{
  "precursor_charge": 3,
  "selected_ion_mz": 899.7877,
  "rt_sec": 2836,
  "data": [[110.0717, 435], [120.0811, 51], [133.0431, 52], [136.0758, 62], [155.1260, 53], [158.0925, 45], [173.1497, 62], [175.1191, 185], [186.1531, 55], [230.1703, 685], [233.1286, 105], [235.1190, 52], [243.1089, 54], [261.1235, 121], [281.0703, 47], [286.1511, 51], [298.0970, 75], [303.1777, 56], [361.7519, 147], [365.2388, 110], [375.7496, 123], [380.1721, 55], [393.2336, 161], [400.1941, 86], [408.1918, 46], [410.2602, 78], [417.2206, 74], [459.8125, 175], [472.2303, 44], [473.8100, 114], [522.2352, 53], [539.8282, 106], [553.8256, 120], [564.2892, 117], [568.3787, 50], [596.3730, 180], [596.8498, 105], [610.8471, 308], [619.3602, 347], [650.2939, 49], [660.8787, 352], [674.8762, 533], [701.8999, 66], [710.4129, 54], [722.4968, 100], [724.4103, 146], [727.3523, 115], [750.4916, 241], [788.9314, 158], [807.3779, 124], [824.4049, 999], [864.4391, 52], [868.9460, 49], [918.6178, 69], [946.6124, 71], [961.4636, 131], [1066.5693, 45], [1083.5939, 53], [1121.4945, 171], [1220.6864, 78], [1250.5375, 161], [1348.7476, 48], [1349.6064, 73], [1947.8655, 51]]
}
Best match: (tmt)-YK(tmt)PVC(cam)NQVEC(cam)HPYFNQR
Confidence: 99%
Chemical formula: C114[13C]8H183N31[15N]2O32S2; Monoisotopic mass: 2696.3357 Da; Error: +2.0 ppm; Explained intensity: 76%; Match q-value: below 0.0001; Stretches of unproven order: P3-V4
Ion assignments: imm. H 110.0717, imm. F 120.0811, imm. C(cam) 133.0431, imm. Y 136.0758, y1-NH3 158.0925, y1 175.1191, whole tag 230.1703, int PY-CO 233.1286, int HP 235.1190, int NQ 243.1089, int PY 261.1235, y2-NH3 286.1511, int C(cam)H 298.0970, y2 303.1777, a1 365.2388, b2²⁺ 375.7496, b1 393.2336, y3-NH3 400.1941, int PYF 408.1918, y3 417.2206, b4²⁺ 473.8100, int PYFN 522.2352, b5²⁺ 553.8256, y4 564.2892, b6²⁺ 610.8471, int PYFNQ 650.2939, b7²⁺ 674.8762, a2 722.4968, b8²⁺ 724.4103, y5 727.3523, b2 750.4916, b9²⁺ 788.9314, y6-NH3 807.3779, y6 824.4049, b10²⁺ 868.9460, a4 918.6178, b4 946.6124, y7 961.4636, y8 1121.4945, b6 1220.6864, y9 1250.5375, b7 1348.7476, y10 1349.6064, y15 1947.8655

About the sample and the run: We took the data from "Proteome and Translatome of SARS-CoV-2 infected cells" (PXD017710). The sample under study is from Homo sapiens. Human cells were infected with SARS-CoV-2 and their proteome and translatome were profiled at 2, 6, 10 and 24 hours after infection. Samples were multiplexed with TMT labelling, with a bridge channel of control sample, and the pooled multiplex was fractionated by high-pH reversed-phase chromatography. Experimental condition: run type: fraction series; material: cells; fraction: 6. Digested with trypsin. How were the spectra acquired? On Q Exactive HF, using HCD.